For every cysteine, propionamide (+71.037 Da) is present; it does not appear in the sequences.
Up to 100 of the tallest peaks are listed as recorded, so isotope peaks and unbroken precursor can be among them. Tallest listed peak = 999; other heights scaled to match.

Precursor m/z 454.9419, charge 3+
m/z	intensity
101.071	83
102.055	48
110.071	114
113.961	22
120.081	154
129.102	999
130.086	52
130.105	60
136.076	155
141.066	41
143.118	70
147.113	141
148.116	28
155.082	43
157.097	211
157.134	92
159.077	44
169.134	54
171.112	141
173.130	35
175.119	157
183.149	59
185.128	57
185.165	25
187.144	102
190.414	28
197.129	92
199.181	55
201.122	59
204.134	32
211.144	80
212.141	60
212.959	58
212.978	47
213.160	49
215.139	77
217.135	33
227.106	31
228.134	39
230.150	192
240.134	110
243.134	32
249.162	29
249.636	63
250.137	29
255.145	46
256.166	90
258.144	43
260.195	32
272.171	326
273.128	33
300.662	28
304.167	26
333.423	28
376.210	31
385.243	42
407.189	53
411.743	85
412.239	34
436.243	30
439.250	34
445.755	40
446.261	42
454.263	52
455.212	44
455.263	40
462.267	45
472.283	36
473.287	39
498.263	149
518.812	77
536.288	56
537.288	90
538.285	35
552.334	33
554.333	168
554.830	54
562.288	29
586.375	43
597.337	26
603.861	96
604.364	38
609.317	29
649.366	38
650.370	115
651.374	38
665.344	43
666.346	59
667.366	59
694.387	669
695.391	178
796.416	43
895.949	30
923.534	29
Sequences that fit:
#1 GVVALTKPVPEPR - 99%
Modified residues: none
Elemental formula: C62H107N17O17
Theoretical neutral mass: 1361.8031 Da
Precursor mass error: +0.6 ppm
Backbone bonds with an ion: 10 of 12
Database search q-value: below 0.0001
Source protein: Fibulin-1 (FBLN1, A0AAA9TLZ1)
Location: 643-655
Species: Bos taurus
Observed mass: 1361.804 Da
Residues the ladder does not order: G1-V2, P10-E11
Peak assignments: 175.119 [y(1)+], 272.171 [y(2)+], 498.263 [y(4)+], 249.636 [y(4)++], 597.337 [y(5)+], 694.387 [y(6)+], 411.743 [y(7)++], 923.534 [y(8)+], 462.267 [y(8)++], 518.812 [y(9)++], 554.333 [y(10)++], 603.861 [y(11)++], 157.097 [b(2)+], 256.166 [b(3)+], 255.145 [y(2)-NH3+], 473.287 [b(10)-NH3++], 129.102 [a(2)+], 143.118 [internal-VA-CO], 157.134 [internal-AL-CO], 169.134 [internal-PV-CO], 171.112 [internal-VA], 185.128 [internal-AL], 187.144 [internal-LT-CO], 197.129 [internal-PV], 215.139 [internal-LT], 230.150 [internal-TK], 385.243 [internal-VALT], 102.055 [immonium E], 130.105 [a(2)+ 13C], 250.137 [y(4)++ 13C], 554.830 [y(10)++ 13C], 604.364 [y(11)++ 13C], 695.391 [y(6)+ 13C]

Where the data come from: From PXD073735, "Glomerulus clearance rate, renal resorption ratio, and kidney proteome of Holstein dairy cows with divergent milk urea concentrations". The sample was sourced from Bos taurus. Sample details: strain: German Holstein; material: kidney cortex and medulla; medium: total mixed ration, 15% crude protein. Enzyme: trypsin. Recorded on Q Exactive HF.